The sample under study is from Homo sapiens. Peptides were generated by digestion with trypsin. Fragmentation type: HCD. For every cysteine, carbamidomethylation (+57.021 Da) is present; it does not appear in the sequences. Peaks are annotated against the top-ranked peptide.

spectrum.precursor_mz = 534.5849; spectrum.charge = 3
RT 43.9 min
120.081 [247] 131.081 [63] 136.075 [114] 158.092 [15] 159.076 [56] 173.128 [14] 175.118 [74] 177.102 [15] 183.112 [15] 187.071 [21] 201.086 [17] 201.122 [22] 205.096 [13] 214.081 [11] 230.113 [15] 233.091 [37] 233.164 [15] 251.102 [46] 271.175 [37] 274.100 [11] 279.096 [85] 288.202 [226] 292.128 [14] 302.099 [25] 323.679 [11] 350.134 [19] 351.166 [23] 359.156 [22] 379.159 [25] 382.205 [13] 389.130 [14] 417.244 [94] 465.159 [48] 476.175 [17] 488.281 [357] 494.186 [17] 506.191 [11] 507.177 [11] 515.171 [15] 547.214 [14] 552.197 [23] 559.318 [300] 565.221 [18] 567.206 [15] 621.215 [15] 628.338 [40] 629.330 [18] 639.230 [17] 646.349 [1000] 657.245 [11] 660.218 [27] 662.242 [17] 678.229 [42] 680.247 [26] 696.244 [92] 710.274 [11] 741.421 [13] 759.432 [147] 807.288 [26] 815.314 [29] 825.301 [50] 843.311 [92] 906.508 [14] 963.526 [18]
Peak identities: y1 +R 175.118, y2 +L 288.202, y3 +E 417.244, y4 +A 488.281, y5 +A 559.318, y6 +S 646.349, y6++ 323.679, y7 +I 759.432, y8 +F 906.508, y9 +G 963.526, b2 +YD 279.096, b3 +A 350.134, b4 +D 465.159, b5 +S 552.197, b7 +SG 696.244, b8 +F 843.311, y1-NH3 158.092, y2-NH3 271.175, y6-H2O 628.338, y7-H2O 741.421, b6-H2O 621.215, b7-H2O 678.229, b8-H2O 825.301, a2 251.102, a8 815.314, internal SA-CO 131.081, internal SA 159.076, internal IS-CO 173.128, internal GF-CO 177.102, internal IS-H2O 183.112, internal DA 187.071, internal AE 201.086, internal IS 201.122, internal GF 205.096, internal SAA 230.113, internal ADS 274.100, internal SGF 292.128, internal DAD 302.099, internal SAAE 359.156, internal SSGF 379.159, internal DADS 389.130, Imm-F 120.081, Imm-Y 136.075
Match: YDADSSGFISAAELR (99%)
PTMs: none | Monoisotopic mass: 1600.7369 Da | Error: -2.5 ppm | Explained intensity: 91% | Source protein: Secretagogin (SCGN, O76038) | Protein's organism: Homo sapiens | Stretches of unproven order: Y1-D2